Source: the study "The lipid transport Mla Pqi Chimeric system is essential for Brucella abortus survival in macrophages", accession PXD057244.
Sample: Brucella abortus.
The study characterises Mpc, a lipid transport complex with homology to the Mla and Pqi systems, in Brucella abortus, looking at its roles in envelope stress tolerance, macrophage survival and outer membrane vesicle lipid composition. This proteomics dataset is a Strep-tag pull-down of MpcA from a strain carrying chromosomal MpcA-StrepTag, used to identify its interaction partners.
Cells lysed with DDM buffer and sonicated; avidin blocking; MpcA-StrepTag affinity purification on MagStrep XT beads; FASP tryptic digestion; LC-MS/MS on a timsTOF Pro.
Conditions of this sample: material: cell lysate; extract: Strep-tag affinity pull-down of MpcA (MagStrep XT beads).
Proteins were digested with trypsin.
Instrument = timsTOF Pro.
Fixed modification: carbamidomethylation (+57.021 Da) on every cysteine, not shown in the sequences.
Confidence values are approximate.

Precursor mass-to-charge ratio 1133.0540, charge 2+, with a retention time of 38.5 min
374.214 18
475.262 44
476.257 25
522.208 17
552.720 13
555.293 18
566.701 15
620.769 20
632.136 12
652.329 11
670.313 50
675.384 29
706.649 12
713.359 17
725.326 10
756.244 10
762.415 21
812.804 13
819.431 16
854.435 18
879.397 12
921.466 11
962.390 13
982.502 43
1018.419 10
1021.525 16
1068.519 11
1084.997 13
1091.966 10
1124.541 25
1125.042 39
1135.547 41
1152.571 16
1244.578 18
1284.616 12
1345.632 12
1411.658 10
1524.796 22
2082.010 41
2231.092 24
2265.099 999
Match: LANQQDALQMMTTGSSLTAQR
Match confidence: very high
Mods: none; Formula: C91H157N29O34S2; Calculated monoisotopic mass: 2264.0889 Da; Intensity explained: 80%; Cleavages seen: 12 of 20; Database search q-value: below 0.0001; Source protein: enoyl-CoA hydratase (fadB, Q578S1); Position in protein: 169-189
Ion assignments: [(374.214, "y3"), (475.262, "y4"), (675.384, "y6"), (762.415, "y7"), (819.431, "y8"), (1021.525, "y10"), (1152.571, "y11"), (1411.658, "y13"), (555.293, "b5"), (670.313, "b6"), (854.435, "b8"), (982.502, "b9"), (1244.578, "b11"), (1345.632, "b12"), (1135.547, "y11-17"), (1124.541, "prec-17^2"), (2265.099, "prec"), (1125.042, "prec-17^2+i")]